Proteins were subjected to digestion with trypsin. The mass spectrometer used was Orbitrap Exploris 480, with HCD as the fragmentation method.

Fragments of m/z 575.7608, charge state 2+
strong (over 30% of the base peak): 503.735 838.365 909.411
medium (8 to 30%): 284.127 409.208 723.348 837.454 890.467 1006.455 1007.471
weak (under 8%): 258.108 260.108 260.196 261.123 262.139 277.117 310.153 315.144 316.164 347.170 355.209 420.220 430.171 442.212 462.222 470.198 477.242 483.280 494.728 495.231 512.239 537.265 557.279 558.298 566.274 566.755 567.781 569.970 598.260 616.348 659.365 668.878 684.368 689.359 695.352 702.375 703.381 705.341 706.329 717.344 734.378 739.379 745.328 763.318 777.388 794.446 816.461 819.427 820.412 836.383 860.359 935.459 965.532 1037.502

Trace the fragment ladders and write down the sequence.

Precursor at m/z 575.7608 and 2+, hence neutral mass 1149.507 Da.

y ions: C-terminus first, starting mass water plus a proton (19.018):
y2 262.139: +243.121 = tentatively D + K, or R + S, order unknown
y3 409.208: +147.069 = F
y4 537.265: +128.057 = Q
y5 723.348: +186.083 = W
y6 838.365: +115.017 = D
y7 909.411: +71.046 = A
y8 1006.455: +97.044 = P
From the last y ion to the intact peptide (MH+): 144.06 = tentatively G + S, order unknown

From these steps alone: <144.06>PADWQF<243.121>.

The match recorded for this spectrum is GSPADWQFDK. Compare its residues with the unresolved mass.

GS accounts for the 144.06 gap (calc. 144.053).
DK accounts for the 243.121 gap (calc. 243.122).
Peptide mass: 1149.509 Da (calculated).

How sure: very high, 99%
Ion assignments:
262.139 y2
315.144 int. WQ
409.208 y3
430.171 int. DWQ
494.728 y8-18^2+
495.231 y8-18^2+ M+1
503.735 y8^2+
537.265 y4
566.755 p-18^2+
598.260 int. PADWQ
705.341 y5-18
723.348 y5
745.328 int. PADWQF
838.365 y6
909.411 y7
1006.455 y8